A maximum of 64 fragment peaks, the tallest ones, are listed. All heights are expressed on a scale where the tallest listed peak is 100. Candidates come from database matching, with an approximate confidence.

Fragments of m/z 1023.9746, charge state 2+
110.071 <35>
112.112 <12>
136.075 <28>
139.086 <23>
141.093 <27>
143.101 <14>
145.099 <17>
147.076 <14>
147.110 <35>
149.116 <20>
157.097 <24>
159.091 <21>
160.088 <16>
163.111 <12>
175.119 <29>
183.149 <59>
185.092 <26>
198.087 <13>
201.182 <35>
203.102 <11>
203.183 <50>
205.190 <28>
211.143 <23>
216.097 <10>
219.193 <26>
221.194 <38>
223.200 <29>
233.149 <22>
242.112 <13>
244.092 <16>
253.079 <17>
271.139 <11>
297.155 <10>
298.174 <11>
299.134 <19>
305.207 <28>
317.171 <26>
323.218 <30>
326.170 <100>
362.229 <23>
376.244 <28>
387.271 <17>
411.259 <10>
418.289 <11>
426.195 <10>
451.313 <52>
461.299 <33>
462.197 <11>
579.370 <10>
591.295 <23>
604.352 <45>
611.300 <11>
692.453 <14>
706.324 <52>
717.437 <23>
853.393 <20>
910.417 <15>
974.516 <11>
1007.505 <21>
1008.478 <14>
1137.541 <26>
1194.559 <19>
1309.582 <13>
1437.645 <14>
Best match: (itraq8)-GNDDFGNLGNQYGGTTL, fairly high, 90%
Modified residues: an iTRAQ 8-plex tag on the N-terminus
Molecular formula: C80[13C]7H131N24[15N]O32
Matched intensity: 16%
Bonds covered: 9 of 16
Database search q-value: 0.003
Termini: one end was not made by the enzyme
Labelled peaks:
233.149: y2
611.300: y6
362.229: b1
591.295: b3
706.324: b4
853.393: b5
910.417: b6
1137.541: b8
1194.559: b9
136.075: imm(Y)

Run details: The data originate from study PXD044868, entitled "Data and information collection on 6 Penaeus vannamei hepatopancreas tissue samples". Origin (species): Penaeus vannamei. Sample conditions: material: hepatopancreas; treatment: white spot syndrome virus infection; time: 12 h post infection. The protease here was trypsin. Run on Q Exactive HF.